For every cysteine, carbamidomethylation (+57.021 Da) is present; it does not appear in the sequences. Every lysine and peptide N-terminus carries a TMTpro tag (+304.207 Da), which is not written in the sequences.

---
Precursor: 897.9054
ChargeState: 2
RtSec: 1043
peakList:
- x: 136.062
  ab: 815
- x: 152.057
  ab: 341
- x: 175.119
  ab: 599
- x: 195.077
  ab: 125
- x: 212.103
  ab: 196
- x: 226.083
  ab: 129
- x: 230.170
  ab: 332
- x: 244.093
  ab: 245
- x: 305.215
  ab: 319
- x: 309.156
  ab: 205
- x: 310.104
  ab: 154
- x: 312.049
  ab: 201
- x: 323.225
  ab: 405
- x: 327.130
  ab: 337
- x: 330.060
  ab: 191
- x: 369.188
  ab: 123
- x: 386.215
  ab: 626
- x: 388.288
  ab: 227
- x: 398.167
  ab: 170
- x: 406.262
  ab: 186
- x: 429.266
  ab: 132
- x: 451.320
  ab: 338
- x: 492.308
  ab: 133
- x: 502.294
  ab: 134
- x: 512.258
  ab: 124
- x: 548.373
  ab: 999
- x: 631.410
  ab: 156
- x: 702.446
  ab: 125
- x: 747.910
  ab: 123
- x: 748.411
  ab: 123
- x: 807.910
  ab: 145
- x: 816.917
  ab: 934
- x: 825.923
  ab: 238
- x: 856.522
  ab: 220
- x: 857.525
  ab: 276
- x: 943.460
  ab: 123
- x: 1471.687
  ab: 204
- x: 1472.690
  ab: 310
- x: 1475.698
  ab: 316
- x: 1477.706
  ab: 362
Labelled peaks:
y1 +R	175.119
y3 +PN	386.215
b1 +T	406.262
y3-NH3	369.188
y5-H3PO4	512.258
y10-H3PO4	943.460
b2-H2O	502.294
a2	492.308
intact tag	305.215
First choice: TNSM(ox)SSSGLGS(ph)PNR
Estimated confidence: probable, 85%
Modified residues: oxidation on M4 and phosphorylation on S11; Molecular formula: C61[13C]7H117N20[15N]2O30PS; Cleavages seen: 3 of 13; Protein: CCR4-NOT transcription complex subunit 2 (Cnot2, Q8C5L3); Location: 155-168; Protein's organism: Mus musculus

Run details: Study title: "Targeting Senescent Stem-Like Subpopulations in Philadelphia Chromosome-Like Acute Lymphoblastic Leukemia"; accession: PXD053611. The sample was obtained from Mus musculus. Sample details: run type: fraction series; material: leukemia cells from xenograft; health: CRLF2-rearranged Ph-like B-cell acute lymphoblastic leukemia; treatment: ruxolitinib in vivo; extract: TiO2 phosphopeptide enrichment; mixed channels: ruxolitinib 0, 3, 7, 28, 56 days in two xenograft models; fraction: 14. Enzyme used for proteolysis: trypsin. MS2 spectra: HCD, acquired on Q Exactive HF.